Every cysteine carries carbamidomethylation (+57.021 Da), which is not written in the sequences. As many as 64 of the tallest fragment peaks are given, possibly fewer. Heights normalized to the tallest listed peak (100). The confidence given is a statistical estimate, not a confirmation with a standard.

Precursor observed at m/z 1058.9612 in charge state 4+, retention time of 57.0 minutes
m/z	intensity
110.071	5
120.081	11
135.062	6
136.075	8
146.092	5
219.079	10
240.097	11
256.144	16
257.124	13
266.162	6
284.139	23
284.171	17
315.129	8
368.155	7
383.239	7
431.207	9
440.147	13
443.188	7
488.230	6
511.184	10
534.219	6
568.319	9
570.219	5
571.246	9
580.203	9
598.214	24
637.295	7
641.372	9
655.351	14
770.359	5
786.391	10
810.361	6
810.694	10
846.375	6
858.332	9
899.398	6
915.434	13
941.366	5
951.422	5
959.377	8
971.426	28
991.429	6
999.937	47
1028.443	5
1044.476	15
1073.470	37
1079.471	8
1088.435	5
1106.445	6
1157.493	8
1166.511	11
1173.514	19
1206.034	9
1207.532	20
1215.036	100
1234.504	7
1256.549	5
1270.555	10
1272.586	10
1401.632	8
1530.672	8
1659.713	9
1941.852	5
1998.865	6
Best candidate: YEM(ox)ASPYTFQGEQQQPWFGPGQEEEVEEEMSGQVHK
Est. probability: 99%
PTMs: oxidation on M3; Mass error: +2.5 ppm; Matched intensity: 85%; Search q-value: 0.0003; Measured neutral mass: 4231.816 Da
Assignments: 110.071 [imm. H]; 120.081 [imm. F]; 136.075 [imm. Y]; 219.079 [M(ox)A internal]; 256.144 [PW-CO internal]; 257.124 [QQ internal]; 266.162 [y2-H2O]; 284.139 [PW internal]; 284.171 [y2]; 315.129 [QGE internal]; 383.239 [y3]; 431.207 [PWF internal]; 440.147 [b3]; 443.188 [QGEQ internal]; 488.230 [PWFG internal]; 511.184 [b4]; 534.219 [b5-CH4SO]; 568.319 [y5]; 570.219 [a5]; 580.203 [b5-H2O]; 598.214 [b5]; 637.295 [PYTFQ internal]; 655.351 [y6]; 786.391 [y7]; 810.361 [y21+++]; 810.694 [y21+++ isotope]; 858.332 [b7]; 915.434 [y8]; 941.366 [b8-H2O]; 959.377 [b8]; 971.426 [y17++]; 991.429 [y18-NH3++]; 999.937 [y18++]; 1044.476 [y9]; 1073.470 [y19++]; 1088.435 [b9-H2O]; 1106.445 [b9]; 1166.511 [y20++]; 1173.514 [y10]; 1206.034 [y21-H2O++]; 1215.036 [y21++]; 1234.504 [b10]; 1270.555 [y22-NH3++]; 1272.586 [y11]; 1401.632 [y12]; 1530.672 [y13]; 1659.713 [y14]; 1941.852 [y17]; 1998.865 [y18]

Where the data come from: Conditions of this sample: organism: Brassica napus; material: rapeseed protein isolate; extract: alkaline extraction, acid precipitation, soluble at pH 7.2, ultrafiltration 3 kDa. Enzyme: trypsin. Instrument = Orbitrap Exploris 480; fragmentation = HCD.